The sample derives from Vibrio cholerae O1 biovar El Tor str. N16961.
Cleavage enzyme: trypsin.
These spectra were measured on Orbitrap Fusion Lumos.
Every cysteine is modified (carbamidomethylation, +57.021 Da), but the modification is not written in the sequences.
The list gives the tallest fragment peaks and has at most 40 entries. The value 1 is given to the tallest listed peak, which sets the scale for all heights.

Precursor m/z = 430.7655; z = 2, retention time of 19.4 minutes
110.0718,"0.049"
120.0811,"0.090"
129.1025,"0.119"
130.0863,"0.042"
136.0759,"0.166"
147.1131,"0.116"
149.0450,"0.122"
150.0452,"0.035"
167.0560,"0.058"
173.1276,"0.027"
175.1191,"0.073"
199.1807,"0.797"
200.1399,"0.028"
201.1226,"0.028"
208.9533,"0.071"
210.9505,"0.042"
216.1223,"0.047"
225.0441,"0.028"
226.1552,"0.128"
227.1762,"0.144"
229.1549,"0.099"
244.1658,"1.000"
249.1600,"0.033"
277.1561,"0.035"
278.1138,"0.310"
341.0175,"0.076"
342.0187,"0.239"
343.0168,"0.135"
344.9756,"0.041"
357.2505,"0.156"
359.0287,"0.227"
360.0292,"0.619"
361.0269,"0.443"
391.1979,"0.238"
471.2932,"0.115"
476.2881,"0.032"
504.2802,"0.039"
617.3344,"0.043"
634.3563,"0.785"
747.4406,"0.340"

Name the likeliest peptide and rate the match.
LLYNLPK [99%]

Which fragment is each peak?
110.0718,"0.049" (?)
120.0811,"0.090" (?)
129.1025,"0.119" (y1-H2O)
130.0863,"0.042" (y1-NH3)
136.0759,"0.166" (imm Y)
147.1131,"0.116" (y1)
149.0450,"0.122" (?)
150.0452,"0.035" (?)
167.0560,"0.058" (?)
173.1276,"0.027" (?)
175.1191,"0.073" (?)
199.1807,"0.797" (a2)
200.1399,"0.028" (?)
201.1226,"0.028" (?)
208.9533,"0.071" (?)
210.9505,"0.042" (?)
216.1223,"0.047" (?)
225.0441,"0.028" (?)
226.1552,"0.128" (y2-H2O)
227.1762,"0.144" (b2)
229.1549,"0.099" (?)
244.1658,"1.000" (y2)
249.1600,"0.033" (internal-LY-CO)
277.1561,"0.035" (internal-LY)
278.1138,"0.310" (internal-YN)
341.0175,"0.076" (?)
342.0187,"0.239" (?)
343.0168,"0.135" (?)
344.9756,"0.041" (?)
357.2505,"0.156" (y3)
359.0287,"0.227" (?)
360.0292,"0.619" (?)
361.0269,"0.443" (?)
391.1979,"0.238" (internal-LYN)
471.2932,"0.115" (y4)
476.2881,"0.032" (a4)
504.2802,"0.039" (b4)
617.3344,"0.043" (y5-NH3)
634.3563,"0.785" (y5)
747.4406,"0.340" (y6)